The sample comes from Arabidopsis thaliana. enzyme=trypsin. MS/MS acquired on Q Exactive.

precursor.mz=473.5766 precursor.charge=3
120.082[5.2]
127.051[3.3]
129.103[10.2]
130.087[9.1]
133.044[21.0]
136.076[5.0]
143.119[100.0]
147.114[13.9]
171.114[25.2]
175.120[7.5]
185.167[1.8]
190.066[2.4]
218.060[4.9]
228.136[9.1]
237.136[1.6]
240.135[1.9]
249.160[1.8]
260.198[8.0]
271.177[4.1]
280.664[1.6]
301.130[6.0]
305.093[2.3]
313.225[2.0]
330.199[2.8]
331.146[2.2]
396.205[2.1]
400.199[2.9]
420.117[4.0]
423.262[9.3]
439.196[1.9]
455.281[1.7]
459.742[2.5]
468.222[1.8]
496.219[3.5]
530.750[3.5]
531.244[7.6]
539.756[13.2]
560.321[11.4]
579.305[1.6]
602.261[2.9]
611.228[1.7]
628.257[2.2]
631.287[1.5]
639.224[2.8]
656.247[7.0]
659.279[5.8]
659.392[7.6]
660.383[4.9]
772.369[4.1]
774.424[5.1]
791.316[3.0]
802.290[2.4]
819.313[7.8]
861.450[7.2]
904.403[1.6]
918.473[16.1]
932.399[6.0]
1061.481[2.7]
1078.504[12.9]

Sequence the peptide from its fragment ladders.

Neutral precursor mass: 1417.708 Da, from m/z 473.5766 at charge 3+.

With water plus a proton (19.018) as the starting point, the y ladder from the C-terminus reads:
y1 147.114: +128.096 = K
y2 260.198: +113.084 = L/I
y3 423.262: +163.064 = Y
y4 560.321: +137.059 = H
y5 659.392: +99.071 = V
y6 774.424: +115.032 = D
y7 861.450: +87.026 = S
y8 918.473: +57.023 = G
y9 1078.504: +160.031 = C(+57.02)
Gap between the last y ion and the whole peptide (MH+): 340.21 = a gap of unknown composition

b ions: N-terminus first, starting mass one proton (1.007):
b2 171.114: +170.107 = possibly A + V, or G + L/I
b3 228.136: +57.022 = G

b 228.136 plus y 1078.504 differs from the neutral mass plus two protons by 113.08 = L/I

That gives <gap 170.107>GLC(cam)GSDVHYLK; these steps do not settle the rest. L stands for leucine or isoleucine, which have the same mass.

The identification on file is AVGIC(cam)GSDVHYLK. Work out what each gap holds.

- AV: calculated 170.106, observed 170.107
Whole peptide: calculated 1417.702 Da, measured 1417.708.

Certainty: 0.99
Fragment annotation:
129.103  y(1)-H2O
130.087  y(1)-NH3
133.044  imm(C(cam))
136.076  imm(Y)
143.119  a(2)
147.114  y(1)
171.114  b(2)
190.066  int C(cam)G-CO
218.060  int C(cam)G
228.136  b(3)
237.136  int VH
260.198  y(2)
280.664  y(4)^2
301.130  int HY
305.093  int C(cam)GS
330.199  y(5)^2
331.146  int GIC(cam)
400.199  int VHY
423.262  y(3)
439.196  int SDVH
459.742  y(8)^2
530.750  y(9)-H2O^2
531.244  y(9)-NH3^2
539.756  y(9)^2
560.321  y(4)
659.392  y(5)
774.424  y(6)
861.450  y(7)
918.473  y(8)
1061.481  y(9)-NH3
1078.504  y(9)